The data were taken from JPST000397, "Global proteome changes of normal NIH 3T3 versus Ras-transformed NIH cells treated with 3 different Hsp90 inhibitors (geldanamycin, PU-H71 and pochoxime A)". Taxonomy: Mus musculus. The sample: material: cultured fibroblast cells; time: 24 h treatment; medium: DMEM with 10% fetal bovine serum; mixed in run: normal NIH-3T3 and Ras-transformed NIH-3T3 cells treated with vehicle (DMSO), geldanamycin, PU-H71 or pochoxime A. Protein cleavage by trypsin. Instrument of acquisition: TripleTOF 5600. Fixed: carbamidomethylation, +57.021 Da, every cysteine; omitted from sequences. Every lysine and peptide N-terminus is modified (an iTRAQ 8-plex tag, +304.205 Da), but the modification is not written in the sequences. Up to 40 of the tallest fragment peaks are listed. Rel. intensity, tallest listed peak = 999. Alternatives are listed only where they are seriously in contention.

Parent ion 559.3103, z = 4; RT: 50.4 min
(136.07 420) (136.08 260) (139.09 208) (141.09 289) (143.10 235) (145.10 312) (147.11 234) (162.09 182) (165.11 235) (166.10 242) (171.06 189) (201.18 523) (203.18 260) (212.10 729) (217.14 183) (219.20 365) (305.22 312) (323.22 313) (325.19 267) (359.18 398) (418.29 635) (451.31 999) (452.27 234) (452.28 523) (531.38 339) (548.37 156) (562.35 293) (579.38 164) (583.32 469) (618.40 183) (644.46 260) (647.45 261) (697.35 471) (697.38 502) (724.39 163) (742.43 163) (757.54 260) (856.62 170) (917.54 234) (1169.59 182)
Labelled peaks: {"y1": 451.31, "y2": 579.38, "y3": 742.43, "b1": 452.28, "b2": 583.32, "y2-NH3": 562.35, "immonium Y": 136.07}
Rank 1: FMNPFNLPNLYQK 0.90
Calculated mass: 2233.2179 Da
Mass error: -2.6 ppm
Cleavages seen: 5 of 12
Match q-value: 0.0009
Protein: Stress-induced-phosphoprotein 1 (Stip1, Q60864)
Taxon: Mus musculus
Order taken from the database: N3-L10